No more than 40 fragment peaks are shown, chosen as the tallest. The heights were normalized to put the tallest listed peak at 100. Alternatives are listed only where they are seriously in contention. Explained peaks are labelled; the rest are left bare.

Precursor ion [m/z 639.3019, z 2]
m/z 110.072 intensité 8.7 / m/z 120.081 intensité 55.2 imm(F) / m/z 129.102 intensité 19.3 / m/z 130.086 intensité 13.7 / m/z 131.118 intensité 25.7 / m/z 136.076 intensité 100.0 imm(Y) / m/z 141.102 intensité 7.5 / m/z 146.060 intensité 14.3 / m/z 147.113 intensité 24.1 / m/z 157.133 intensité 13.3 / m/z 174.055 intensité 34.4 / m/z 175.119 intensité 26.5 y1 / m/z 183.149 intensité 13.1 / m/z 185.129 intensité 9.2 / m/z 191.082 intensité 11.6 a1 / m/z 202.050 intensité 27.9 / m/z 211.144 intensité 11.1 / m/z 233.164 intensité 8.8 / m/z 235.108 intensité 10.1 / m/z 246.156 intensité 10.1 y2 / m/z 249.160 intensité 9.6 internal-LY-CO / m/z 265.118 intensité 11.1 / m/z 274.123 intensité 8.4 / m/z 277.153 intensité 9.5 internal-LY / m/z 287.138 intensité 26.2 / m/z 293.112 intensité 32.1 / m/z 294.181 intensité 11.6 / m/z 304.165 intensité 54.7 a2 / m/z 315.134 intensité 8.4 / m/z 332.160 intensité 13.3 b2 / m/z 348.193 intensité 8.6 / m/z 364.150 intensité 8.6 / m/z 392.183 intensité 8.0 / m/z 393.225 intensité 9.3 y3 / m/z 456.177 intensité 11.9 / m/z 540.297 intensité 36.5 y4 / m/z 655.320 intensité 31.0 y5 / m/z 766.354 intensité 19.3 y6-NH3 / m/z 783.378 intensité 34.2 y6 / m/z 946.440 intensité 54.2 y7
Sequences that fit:
- W[Dioxidation]LYQDFFAR: very likely, 90%
Monoisotopic mass: 1276.5877 Da
Precursor mass error: +1.2 ppm
Bonds covered: 7 of 8
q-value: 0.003
Precursor neutral mass: 1276.589 Da
Order not shown by the fragments: W1-L2

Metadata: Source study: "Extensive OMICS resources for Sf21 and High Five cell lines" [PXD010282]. Species in the dataset: Spodoptera frugiperda and Trichoplusia ni. Experimental condition: strain: Sf21; material: cells; extract: tryptic peptides, high pH reversed-phase prefractionated; method: MaxQuant Andromeda peak list, HCD FTMS. Protein digestion was performed with trypsin. Fragment peaks have been charge-reduced to 1+ wherever their charge could be determined.